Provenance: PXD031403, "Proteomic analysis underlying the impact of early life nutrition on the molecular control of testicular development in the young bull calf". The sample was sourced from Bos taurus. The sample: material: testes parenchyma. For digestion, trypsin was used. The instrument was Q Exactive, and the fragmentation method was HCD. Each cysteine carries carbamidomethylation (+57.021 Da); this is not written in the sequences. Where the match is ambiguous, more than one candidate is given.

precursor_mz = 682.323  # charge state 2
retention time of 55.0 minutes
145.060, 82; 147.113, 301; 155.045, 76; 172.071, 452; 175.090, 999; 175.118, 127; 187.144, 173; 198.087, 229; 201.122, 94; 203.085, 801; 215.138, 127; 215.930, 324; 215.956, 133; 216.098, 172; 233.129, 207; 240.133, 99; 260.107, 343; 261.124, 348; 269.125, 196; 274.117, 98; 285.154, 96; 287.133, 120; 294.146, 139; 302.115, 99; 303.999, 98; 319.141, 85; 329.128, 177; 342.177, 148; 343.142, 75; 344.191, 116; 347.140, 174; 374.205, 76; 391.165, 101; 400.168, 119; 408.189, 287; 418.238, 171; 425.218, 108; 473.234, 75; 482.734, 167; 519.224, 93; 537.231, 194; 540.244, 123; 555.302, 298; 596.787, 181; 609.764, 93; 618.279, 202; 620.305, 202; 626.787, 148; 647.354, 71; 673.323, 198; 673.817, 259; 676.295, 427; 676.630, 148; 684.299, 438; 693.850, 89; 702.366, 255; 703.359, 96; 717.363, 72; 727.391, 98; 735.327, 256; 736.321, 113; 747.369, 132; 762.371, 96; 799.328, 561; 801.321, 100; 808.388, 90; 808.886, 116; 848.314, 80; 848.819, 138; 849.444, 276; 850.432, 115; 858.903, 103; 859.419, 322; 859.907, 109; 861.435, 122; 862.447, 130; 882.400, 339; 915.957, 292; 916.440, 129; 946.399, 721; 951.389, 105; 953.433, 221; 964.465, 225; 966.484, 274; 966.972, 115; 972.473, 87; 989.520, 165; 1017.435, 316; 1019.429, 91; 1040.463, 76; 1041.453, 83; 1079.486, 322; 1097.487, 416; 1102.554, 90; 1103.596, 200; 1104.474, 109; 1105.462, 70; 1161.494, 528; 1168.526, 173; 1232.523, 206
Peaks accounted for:
147.113,y1+ +K
418.238,y3+ +RD
555.302,y4+ +H
702.366,y5+ +F
849.444,y6+ +F
425.218,y6++
964.465,y7+ +D
482.734,y7++
1079.486,y8+ +D
540.244,y8++
596.787,y9++ +L
172.071,b2+ +GN
285.154,b3+ +L
946.399,b8+
155.045,b2-NH3+
673.323,p-H2O++
673.817,p-NH3++
Suggested sequence: GNLDDFFHRDK
Reliability: confident
Other candidates: n/a
Modifications: none
Intensity explained: 21%
Bonds covered: 8 of 10
Source protein: Fibrinogen alpha chain (FGA, P02672)
Protein positions: 500-510
Taxon: Bos taurus
Neutral mass: 1362.631 Da
Stretches of unproven order: G1-N2, R9-D10
Probably mixed in: MAGSAFDFENM(ox)K (2+), giving b2+ 203.085, b3+ 260.107, y2+ 294.146, y3+ 408.189, y4+ 537.231, y5+ 684.299, y6+ 799.328, y8+ 1017.435, y11+ 1232.523